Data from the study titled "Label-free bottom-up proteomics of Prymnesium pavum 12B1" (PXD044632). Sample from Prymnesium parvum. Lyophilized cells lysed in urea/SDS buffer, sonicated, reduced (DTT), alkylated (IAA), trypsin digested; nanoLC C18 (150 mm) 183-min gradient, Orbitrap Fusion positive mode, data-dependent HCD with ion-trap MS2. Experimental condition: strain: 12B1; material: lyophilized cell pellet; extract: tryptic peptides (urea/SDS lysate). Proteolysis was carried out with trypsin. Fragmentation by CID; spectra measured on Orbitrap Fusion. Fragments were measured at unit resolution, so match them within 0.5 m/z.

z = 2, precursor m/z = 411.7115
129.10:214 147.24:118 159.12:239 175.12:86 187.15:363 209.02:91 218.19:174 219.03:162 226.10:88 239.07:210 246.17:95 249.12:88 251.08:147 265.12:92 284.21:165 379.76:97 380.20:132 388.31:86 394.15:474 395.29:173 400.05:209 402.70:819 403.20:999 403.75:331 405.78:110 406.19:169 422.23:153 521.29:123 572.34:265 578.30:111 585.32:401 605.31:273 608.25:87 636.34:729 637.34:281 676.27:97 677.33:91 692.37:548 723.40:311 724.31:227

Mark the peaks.
129.10 y1-H2O; 147.24 y1; 159.12 a2; 187.15 b2; 284.21 b3-H2O; 403.20 prec-H2O 2+; 422.23 y4; 521.29 y5; 636.34 y6; 637.34 y6 isotope; 676.27 b7; 723.40 y7

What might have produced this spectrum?
VSDVSTSK 99%

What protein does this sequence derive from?
Translation initiation factor 5A C-terminal domain-containing protein (AB1Y20_016830, A0AB34IC86), residues 84 to 91.

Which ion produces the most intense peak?
The ion prec-H2O 2+ accounts for m/z 403.20: the whole peptide after loss of water.